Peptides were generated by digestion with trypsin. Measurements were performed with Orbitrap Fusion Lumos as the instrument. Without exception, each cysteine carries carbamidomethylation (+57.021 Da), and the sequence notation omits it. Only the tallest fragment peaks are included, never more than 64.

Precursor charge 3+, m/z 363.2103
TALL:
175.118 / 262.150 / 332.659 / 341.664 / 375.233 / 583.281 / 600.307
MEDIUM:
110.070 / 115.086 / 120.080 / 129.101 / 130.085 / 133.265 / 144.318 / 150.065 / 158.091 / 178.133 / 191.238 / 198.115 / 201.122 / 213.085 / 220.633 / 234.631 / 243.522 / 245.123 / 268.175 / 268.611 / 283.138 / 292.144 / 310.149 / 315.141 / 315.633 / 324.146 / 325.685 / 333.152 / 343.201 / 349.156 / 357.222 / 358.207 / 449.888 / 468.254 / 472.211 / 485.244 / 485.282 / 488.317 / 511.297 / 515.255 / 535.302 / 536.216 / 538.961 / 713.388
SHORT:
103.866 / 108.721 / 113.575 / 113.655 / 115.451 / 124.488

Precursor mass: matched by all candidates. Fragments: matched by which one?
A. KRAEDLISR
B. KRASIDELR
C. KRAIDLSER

KRAEDLISR (A).

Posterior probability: 0.99
Fragment assignments:
* 158.091 = y1-NH3
* 175.118 = y1
* 201.122 = int(IS)
* 234.631 = b4-NH3 2+
* 245.123 = y2-NH3
* 262.150 = y2
* 268.175 = b2-NH3
* 292.144 = b5-NH3 2+
* 357.222 = y3-H2O
* 358.207 = y3-NH3
* 375.233 = y3
* 468.254 = b4-NH3
* 472.211 = int(RAED)
* 485.282 = b4
* 488.317 = y4
* 583.281 = b5-NH3
* 600.307 = b5
* 713.388 = b6